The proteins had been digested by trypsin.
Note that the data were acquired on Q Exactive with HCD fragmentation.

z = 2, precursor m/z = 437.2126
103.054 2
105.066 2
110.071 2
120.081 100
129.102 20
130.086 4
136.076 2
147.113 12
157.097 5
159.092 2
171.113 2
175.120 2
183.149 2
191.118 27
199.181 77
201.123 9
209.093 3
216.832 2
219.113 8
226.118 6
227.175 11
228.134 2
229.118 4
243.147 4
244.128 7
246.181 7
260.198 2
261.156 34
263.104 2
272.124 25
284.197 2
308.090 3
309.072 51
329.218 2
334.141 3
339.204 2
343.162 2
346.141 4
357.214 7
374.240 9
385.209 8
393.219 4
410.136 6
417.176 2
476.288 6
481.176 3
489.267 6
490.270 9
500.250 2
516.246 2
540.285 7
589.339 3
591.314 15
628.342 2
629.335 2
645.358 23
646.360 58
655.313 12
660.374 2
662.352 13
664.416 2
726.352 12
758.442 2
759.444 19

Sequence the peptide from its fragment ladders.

The 2+ precursor at m/z 437.2126 corresponds to a neutral mass of 872.411 Da.

Series: y; read from: C-terminus; start: water plus a proton (19.018):
y1 147.113: +128.095 = K
y2 246.181: +99.068 = V
y3 393.219: +147.038 = M(+15.99)
y4 540.285: +147.066 = F
y5 655.313: +115.028 = D
y6 726.352: +71.039 = A
Step from the final y ion to the whole peptide (MH+): 147.07 = F

b ladder, read from the N-terminal end, beginning with a proton (1.007):
b2 219.113: +218.106 = possibly A + F
b3 334.141: +115.028 = D

The spectrum is assigned to FADFM(ox)VK, calculated mass 872.410 Da.

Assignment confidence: 99%
Fragment annotation: imm F = 120.081; y1-18 = 129.102; y1-17 = 130.086; y1 = 147.113; a2 = 191.118; b2 = 219.113; y2 = 246.181; y3-64 = 329.218; b3 = 334.141; y3 = 393.219; int(DFM(ox)) = 410.136; y4-64 = 476.288; int(ADFM(ox)) = 481.176; y4 = 540.285; y5-64 = 591.314; y5 = 655.313; y6-64 = 662.352; y6 = 726.352
Probably co-isolated: IIGVDINK (2+, m/z 436.27): b2 = 227.175; y2 = 261.156; b3 = 284.197; y3 = 374.240; y4 = 489.267; y6 = 645.358; y7 = 758.442